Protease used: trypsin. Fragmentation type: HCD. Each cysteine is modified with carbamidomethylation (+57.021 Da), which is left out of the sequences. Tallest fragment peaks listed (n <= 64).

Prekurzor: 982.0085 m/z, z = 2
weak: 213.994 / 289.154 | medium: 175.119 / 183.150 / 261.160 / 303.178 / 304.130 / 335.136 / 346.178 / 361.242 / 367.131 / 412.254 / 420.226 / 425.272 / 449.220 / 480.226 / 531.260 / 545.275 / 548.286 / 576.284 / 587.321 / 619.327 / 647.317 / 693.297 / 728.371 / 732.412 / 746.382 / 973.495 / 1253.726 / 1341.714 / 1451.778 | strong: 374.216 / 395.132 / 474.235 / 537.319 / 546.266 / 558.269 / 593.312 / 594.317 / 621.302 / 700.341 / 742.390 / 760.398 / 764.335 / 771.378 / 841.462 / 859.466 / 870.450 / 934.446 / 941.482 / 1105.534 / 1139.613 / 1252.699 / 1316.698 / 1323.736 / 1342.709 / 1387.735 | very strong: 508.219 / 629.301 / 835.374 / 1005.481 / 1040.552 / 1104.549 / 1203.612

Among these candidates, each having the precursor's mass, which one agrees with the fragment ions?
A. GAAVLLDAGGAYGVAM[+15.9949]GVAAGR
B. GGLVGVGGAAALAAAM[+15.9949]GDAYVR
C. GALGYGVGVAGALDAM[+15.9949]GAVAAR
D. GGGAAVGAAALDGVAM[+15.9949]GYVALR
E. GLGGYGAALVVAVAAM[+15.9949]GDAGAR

E fits best.

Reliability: firm
Peaks accounted for: {"y12+": 1104.55, "y11+": 1005.48, "y12-CH4SO+": 1040.55, "y13+": 1203.61, "y9+": 835.37, "b8-H2O+": 629.30, "y11-CH4SO+": 941.48, "y10+": 934.45, "y4+": 374.22, "y13-CH4SO+": 1139.61, "b7-H2O+": 558.27, "y8+": 764.34, "y14+": 1316.70, "y9-CH4SO+": 771.38, "b9-H2O+": 742.39, "y15+": 1387.74, "y15-CH4SO+": 1323.74, "y8-CH4SO+": 700.34, "b15-H2O+": 1252.70, "b10+": 859.47, "b10-H2O+": 841.46, "y10-CH4SO+": 870.45, "b9+": 760.40, "y6+": 546.27, "y13-H2O++": 593.31, "a7+": 548.29, "y7+": 693.30, "b7+": 576.28, "b8+": 647.32, "precursor-NH3++": 973.50, "y3+": 303.18, "y1+": 175.12, "internal GGYG": 335.14}